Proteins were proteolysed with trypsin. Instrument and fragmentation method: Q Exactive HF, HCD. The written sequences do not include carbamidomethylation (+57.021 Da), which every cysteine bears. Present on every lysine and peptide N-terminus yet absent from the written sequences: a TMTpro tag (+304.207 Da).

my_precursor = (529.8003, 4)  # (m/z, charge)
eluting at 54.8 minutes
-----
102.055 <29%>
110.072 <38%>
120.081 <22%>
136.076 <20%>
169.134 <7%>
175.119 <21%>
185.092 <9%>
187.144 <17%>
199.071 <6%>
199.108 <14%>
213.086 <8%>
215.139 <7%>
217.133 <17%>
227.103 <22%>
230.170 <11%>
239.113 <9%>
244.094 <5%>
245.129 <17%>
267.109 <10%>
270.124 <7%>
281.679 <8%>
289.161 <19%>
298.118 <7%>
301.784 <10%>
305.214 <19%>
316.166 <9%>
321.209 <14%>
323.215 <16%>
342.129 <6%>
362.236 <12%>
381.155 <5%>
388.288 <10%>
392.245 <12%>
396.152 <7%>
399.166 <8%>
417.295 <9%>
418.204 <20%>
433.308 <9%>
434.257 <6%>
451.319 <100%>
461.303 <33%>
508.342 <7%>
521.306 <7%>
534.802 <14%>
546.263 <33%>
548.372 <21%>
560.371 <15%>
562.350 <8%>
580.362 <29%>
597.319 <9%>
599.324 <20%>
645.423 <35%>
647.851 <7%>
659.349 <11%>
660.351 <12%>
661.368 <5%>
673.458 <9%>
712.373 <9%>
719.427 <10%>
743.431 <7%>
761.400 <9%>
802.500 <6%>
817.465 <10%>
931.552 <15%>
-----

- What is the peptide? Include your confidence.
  {"GVVIEEHEPEIEK": 0.99}

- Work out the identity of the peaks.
  y1 451.319
y2 580.362
b1 362.236
b2 461.303
b3 560.371
b4 673.458
b5 802.500
b7++ 534.802
b8++ 599.324
b9++ 647.851
b10++ 712.373
y2-H2O 562.350
y2-H2O++ 281.679
a2 433.308
int. EEH 396.152
imm(E) 102.055
imm(H) 110.072
intact tag 305.214

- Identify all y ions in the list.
  y1 and y2.

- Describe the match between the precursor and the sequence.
  A theoretical m/z of 529.8000 puts the error at +0.6 ppm.

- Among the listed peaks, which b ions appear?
  b1, b2, b3, b4, b5, b7, b8, b9 and b10.